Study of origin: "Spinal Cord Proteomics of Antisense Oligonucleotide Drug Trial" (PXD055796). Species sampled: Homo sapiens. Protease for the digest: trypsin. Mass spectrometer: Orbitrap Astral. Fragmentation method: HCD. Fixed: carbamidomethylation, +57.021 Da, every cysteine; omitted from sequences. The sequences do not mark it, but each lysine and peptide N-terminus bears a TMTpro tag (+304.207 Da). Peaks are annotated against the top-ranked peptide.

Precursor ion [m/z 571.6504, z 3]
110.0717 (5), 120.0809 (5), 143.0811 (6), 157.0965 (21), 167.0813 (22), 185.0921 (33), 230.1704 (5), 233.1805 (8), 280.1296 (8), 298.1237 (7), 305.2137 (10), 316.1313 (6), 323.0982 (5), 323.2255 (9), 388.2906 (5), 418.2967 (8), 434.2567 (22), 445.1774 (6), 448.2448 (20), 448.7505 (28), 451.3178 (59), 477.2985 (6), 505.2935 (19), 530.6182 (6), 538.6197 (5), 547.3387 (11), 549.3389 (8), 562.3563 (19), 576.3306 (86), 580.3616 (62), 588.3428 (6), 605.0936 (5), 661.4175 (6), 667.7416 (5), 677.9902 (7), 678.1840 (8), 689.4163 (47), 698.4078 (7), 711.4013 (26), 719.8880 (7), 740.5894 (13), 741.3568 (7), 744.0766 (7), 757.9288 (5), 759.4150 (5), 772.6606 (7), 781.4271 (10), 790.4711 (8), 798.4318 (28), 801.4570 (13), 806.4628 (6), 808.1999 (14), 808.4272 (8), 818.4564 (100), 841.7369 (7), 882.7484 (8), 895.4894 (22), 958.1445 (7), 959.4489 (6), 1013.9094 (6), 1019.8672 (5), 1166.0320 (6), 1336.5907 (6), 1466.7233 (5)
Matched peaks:
- 143.0811: int(AA)
- 157.0965: int(PS-CO)
- 167.0813: int(PS-H2O)
- 185.0921: int(PS)
- 298.1237: int(PSM-H2O)
- 305.2137: whole tag
- 316.1313: int(PSM)
- 434.2567: b1
- 445.1774: int(EPSM)
- 448.2448: y5 2+
- 451.3178: y1
- 477.2985: a2
- 505.2935: b2
- 562.3563: y2-H2O
- 576.3306: b3
- 580.3616: y2
- 661.4175: a4
- 689.4163: b4
- 711.4013: y3
- 798.4318: y4
- 818.4564: b5
- 895.4894: y5
Proposed peptide: EAALEPSMEK
P(correct): 99%
Other contenders: none in contention
Mods: only the fixed ones; Molecular formula: C62[13C]14H127N13[15N]4O24S; Precursor error: -1.0 ppm; Bond coverage: 9 of 9; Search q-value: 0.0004; From protein: Growth hormone-inducible transmembrane protein (GHITM, Q9H3K2); Protein positions: 64-73; Species: Homo sapiens; Precursor neutral mass: 1711.929 Da